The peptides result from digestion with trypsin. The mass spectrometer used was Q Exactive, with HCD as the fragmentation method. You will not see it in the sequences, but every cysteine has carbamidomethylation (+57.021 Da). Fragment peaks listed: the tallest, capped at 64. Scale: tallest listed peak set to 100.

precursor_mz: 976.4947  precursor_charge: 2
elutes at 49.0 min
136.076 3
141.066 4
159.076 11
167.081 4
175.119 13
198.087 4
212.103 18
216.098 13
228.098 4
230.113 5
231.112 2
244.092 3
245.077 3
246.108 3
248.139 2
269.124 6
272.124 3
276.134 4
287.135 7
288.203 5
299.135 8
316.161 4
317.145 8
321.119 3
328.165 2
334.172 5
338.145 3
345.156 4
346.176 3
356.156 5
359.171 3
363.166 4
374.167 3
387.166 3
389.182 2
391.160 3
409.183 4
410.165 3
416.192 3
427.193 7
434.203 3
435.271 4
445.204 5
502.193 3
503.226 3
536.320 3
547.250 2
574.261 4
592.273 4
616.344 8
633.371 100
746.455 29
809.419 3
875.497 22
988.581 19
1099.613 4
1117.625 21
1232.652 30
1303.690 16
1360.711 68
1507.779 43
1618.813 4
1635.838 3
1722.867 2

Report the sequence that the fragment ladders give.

From precursor m/z 976.4947 and charge 2+, the neutral mass comes to 1950.975 Da.

y ladder from the C-terminus, baseline water + proton = 19.018:
y1 175.119: +156.101 = R
y2 288.203: +113.084 = L/I
y3 435.271: +147.068 = F
y4 536.320: +101.049 = T
y5 633.371: +97.051 = P
y6 746.455: +113.084 = L/I
y7 875.497: +129.042 = E
y8 988.581: +113.084 = L/I
y9 1117.625: +129.044 = E
y10 1232.652: +115.027 = D
y11 1303.690: +71.038 = A
y12 1360.711: +57.021 = G
y13 1507.779: +147.068 = F
y14 1635.838: +128.059 = Q
y15 1722.867: +87.029 = S
From the last y ion to the intact peptide (MH+): 229.12 = a gap that fits Q + T (order open)

The b ladder begins at 1.007 (a proton) and is read from the N-terminus:
b2 159.076: +158.069 = a gap that fits A + S, or G + T (order open)
b3 230.113: +71.037 = A
b4 317.145: +87.032 = S
b5 445.204: +128.059 = Q
b6 592.273: +147.069 = F

Putting the steps together: <gap 158.069>ASQFGADELELPTFLR. This is not a full sequence. Read L as L or I.

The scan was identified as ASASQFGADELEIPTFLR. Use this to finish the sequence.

Gap 158.069 -> AS (158.069)
The peptide's calculated mass is 1950.969 Da.

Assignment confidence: 0.99
Fragment annotation: 633.371 (y5), 1360.711 (y12), 1507.779 (y13), 1232.652 (y10), 746.455 (y6), 875.497 (y7), 1117.625 (y9), 988.581 (y8), 212.103 (b3-H2O), 1303.690 (y11), 175.119 (y1), 216.098 (internal-SQ), 159.076 (b2), 317.145 (b4), 616.344 (y5-NH3), 299.135 (b4-H2O), 427.193 (b5-H2O), 287.135 (internal-ASQ), 269.124 (internal-ASQ-H2O), 445.204 (b5), 288.203 (y2), 230.113 (b3), 435.271 (y3), 574.261 (b6-H2O), 1618.813 (y14-NH3), 592.273 (b6), 198.087 (internal-SQ-H2O), 276.134 (internal-QF), 228.098 (internal-SAS-H2O), 141.066 (b2-H2O), 1099.613 (y9-H2O), 345.156 (internal-SQF-H2O), 363.166 (internal-SQF), 346.176 (internal-PTF), 391.160 (internal-FGAD), 536.320 (y4), 245.077 (internal-DE), 1635.838 (y14), 244.092 (internal-GAD), 246.108 (internal-SAS), 434.203 (internal-ASQF), 809.419 (y14-H2O^2), 374.167 (internal-SASQ), 1722.867 (y15), 328.165 (internal-PTF-H2O), 248.139 (internal-QF-CO)